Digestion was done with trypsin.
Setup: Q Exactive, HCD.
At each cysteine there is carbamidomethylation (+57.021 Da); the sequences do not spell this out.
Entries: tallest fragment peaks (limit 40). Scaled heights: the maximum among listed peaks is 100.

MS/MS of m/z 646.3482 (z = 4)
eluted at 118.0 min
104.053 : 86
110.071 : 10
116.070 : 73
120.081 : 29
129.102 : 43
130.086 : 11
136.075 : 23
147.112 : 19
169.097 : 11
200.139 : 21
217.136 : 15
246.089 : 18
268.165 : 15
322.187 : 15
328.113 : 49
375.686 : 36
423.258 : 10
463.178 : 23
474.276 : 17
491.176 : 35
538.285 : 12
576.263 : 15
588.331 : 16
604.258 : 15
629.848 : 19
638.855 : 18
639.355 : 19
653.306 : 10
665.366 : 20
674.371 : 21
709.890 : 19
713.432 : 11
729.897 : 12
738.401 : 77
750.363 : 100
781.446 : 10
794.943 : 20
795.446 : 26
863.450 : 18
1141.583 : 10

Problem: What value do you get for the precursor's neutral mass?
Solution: 2581.364 Da, which is the difference m/z − 1.00728 multiplied by 4.

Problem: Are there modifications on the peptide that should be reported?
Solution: None to report.

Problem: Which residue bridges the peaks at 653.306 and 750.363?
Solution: The gap comes to 97.057. The residue that fits is proline (P), residue mass 97.053.

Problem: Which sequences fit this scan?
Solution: KPAVVFAPHVETAAGLMLPDDYIK
Match confidence: 0.99

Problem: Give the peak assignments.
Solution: immonium M (104.053), immonium H (110.071), immonium F (120.081), y1-H2O (129.102), y1-NH3 (130.086), immonium Y (136.075), y1 (147.112), internal-PA (169.097), internal-PAV (268.165), internal-PDD (328.113), y6^2 (375.686), y3 (423.258), b9^2 (474.276), internal-PDDY (491.176), y4 (538.285), b11^2 (588.331), internal-PDDYI (604.258), b12-H2O^2 (629.848), b12^2 (638.855), b12^2 13C (639.355), y5 (653.306), b13-H2O^2 (665.366), b13^2 (674.371), b14^2 (709.890), b7 (713.432), b15^2 (738.401), y6 (750.363), b16^2 (794.943), b16^2 13C (795.446), y7 (863.450)